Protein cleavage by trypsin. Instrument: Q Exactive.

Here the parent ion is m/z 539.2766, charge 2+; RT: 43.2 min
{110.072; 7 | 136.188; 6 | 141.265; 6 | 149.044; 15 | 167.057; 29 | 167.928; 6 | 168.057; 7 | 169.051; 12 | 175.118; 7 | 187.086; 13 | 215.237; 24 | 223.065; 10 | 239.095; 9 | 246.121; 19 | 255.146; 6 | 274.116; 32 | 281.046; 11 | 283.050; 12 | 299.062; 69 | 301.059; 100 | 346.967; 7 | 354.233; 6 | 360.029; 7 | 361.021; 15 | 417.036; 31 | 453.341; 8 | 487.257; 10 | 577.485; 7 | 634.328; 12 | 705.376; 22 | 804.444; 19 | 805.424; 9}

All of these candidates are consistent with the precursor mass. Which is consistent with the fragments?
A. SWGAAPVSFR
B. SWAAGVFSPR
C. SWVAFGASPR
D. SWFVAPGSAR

SWVAFGASPR, option C. Number of matched b and y ions: 3 for A, 3 for B, 6 for C and 4 for D.

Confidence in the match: 0.99
Assigned peaks:
m/z 175.118: y1
m/z 487.257: y5
m/z 634.328: y6
m/z 705.376: y7
m/z 804.444: y8
m/z 274.116: b2
m/z 255.146: y2-NH3
m/z 246.121: a2